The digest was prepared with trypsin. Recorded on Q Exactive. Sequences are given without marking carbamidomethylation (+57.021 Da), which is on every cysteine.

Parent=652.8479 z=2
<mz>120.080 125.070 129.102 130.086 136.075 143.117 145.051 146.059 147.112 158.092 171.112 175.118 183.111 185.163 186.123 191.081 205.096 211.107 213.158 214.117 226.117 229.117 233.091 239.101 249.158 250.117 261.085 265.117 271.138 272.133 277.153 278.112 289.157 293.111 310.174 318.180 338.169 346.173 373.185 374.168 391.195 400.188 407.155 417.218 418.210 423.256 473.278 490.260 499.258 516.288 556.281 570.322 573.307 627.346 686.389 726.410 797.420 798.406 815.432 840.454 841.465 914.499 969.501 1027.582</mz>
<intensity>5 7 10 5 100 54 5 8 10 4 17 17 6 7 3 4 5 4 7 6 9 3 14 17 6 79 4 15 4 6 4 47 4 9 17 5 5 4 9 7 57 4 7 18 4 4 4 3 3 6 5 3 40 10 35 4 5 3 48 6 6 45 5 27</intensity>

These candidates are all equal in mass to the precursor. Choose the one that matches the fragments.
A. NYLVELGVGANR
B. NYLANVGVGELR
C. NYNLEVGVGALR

A: NYLVELGVGANR.

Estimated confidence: very high, 99%
Identified fragments:
136.075: imm Y
158.092: y1-NH3
175.118: y1
185.163: int(LV-CO)
211.107: int(VE-H2O)
213.158: int(LV)
214.117: int(GVG)
229.117: int(VE)
249.158: int(YL-CO)
250.117: a2
261.085: b2-NH3
272.133: y2-NH3
277.153: int(YL)
278.112: b2
289.157: y2
373.185: b3-H2O
374.168: b3-NH3
391.195: b3
400.188: y4-NH3
417.218: y4
490.260: b4
499.258: y5-NH3
516.288: y5
556.281: y6-NH3
573.307: y6
686.389: y7
797.420: y8-H2O
798.406: y8-NH3
815.432: y8
914.499: y9
1027.582: y10
Looks chimeric with: AVYENVGFIYK, charge 2, m/z 651.84; its peaks: y1 147.112, b2 171.112, y2 310.174, y3 423.256, y4 570.322, y5 627.346, y6 726.410, y7 840.454, y8 969.501